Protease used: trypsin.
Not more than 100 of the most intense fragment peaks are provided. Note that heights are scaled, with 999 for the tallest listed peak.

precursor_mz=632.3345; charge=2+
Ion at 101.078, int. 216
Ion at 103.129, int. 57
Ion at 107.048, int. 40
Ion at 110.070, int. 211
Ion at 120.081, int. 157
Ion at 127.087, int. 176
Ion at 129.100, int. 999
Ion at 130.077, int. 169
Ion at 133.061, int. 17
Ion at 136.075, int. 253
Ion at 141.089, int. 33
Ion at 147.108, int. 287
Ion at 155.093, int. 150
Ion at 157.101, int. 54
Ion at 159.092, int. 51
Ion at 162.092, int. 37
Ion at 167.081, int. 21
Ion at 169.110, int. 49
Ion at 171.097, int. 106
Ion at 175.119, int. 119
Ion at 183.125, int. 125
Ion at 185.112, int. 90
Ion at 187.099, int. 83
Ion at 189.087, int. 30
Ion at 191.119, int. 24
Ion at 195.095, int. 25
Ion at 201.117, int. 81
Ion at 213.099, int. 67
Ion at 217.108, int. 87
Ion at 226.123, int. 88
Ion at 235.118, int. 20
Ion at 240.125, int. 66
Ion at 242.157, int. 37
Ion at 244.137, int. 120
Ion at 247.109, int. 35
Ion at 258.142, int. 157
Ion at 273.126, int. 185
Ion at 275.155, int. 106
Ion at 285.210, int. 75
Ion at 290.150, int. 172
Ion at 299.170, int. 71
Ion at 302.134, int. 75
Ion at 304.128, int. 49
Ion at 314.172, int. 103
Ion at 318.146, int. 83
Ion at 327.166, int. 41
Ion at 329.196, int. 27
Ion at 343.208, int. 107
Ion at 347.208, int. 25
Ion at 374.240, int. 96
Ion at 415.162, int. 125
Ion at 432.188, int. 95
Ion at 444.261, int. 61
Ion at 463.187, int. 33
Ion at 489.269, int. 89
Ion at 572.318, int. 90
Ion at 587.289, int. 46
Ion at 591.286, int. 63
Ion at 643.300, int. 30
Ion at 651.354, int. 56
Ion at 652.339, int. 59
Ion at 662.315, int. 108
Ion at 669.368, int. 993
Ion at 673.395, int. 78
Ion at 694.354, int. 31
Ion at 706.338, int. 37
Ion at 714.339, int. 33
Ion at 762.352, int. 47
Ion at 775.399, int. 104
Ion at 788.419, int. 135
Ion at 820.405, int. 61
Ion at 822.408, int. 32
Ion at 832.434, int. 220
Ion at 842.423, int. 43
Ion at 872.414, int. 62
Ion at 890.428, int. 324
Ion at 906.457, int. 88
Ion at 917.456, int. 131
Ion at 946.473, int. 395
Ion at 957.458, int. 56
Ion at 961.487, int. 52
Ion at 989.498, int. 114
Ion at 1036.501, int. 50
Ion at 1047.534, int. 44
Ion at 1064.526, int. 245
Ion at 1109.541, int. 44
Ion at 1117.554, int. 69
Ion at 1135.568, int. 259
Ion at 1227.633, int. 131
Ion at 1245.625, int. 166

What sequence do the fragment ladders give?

Precursor at m/z 632.3345 and 2+, hence neutral mass 1262.654 Da.

y series, read from the C-terminus, beginning at water plus a proton (19.018):
y? 374.240: +355.222 = a gap, left open
y? 489.269: +115.029 = D
y? 673.395: +184.126 = a gap, perhaps A + L/I
y? 788.419: +115.024 = D
y? 917.456: +129.037 = E
y? 1064.526: +147.070 = F
y? 1135.568: +71.042 = A
Beyond the last y ion, up to the whole peptide (MH+): 128.09 = K

The b ladder begins at 1.007 (a proton) and is read from the N-terminus:
b? 347.208: +346.201 = a gap, left open
b? 591.286: +244.078 = a gap, perhaps D + E, or M(+15.99) + P
b? 662.315: +71.029 = A
b? 775.399: +113.084 = L/I
b? 890.428: +115.029 = D
b? 989.498: +99.070 = V
b? 1117.554: +128.056 = Q
MH+ less water exceeds the last b ion by 128.10, corresponding to K

Answer: the peptide is KAFEDAIDVQK, with calculated mass 1262.651 Da. These steps cannot tell L from I.

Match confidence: 99%
What each peak is: 120.081 imm F, 258.142 y2-NH3, 329.196 b3-H2O, 347.208 b3, 374.240 y3, 489.269 y4, 591.286 b5, 662.315 b6, 673.395 y6, 775.399 b7, 788.419 y7, 872.414 b8-H2O, 890.428 b8, 917.456 y8, 989.498 b9, 1064.526 y9, 1117.554 b10, 1135.568 y10